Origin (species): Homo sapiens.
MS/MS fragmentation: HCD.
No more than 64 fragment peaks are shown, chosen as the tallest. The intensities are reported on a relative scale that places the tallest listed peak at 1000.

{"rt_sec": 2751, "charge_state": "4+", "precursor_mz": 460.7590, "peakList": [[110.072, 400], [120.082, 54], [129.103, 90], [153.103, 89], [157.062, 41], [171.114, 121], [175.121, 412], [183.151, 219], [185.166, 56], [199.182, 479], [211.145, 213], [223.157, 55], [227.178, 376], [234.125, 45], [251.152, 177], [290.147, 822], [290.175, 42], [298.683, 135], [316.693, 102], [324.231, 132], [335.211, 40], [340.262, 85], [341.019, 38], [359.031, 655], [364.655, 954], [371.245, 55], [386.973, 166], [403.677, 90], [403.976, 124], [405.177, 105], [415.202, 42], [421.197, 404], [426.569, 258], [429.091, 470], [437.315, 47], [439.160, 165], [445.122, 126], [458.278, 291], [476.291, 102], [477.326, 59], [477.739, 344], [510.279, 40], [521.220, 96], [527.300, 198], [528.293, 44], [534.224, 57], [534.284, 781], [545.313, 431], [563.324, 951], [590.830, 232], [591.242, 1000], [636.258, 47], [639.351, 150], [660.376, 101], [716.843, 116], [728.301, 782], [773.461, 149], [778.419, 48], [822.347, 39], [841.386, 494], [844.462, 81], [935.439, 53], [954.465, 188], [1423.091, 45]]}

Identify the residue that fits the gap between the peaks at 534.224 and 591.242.
The residue matching the gap of 57.018 is glycine (G), residue mass 57.021.

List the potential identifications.
1. KFLSSPLLILHGEDDR	99%

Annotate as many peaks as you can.
110.07 (imm(H)); 120.08 (imm(F)); 175.12 (y1); 183.15 (internal-PL-CO); 199.18 (internal-LL-CO); 211.15 (internal-PL); 223.16 (internal-LH-CO); 227.18 (internal-LL); 251.15 (internal-LH); 290.15 (y2); 324.23 (internal-PLL); 340.26 (internal-LLI); 364.66 (y6++); 371.25 (b3-H2O); 405.18 (y3); 421.20 (y7++); 426.57 (y11+++); 437.32 (internal-PLLI); 439.16 (internal-HGED); 458.28 (b4-H2O); 476.29 (b4); 477.33 (internal-LILH); 477.74 (y8++); 534.22 (y4); 534.28 (y9++); 545.31 (b5-H2O); 563.32 (b5); 590.83 (y10++); 591.24 (y5); 639.35 (y11++); 660.38 (b6); 728.30 (y6); 773.46 (b7); 841.39 (y7); 954.47 (y8)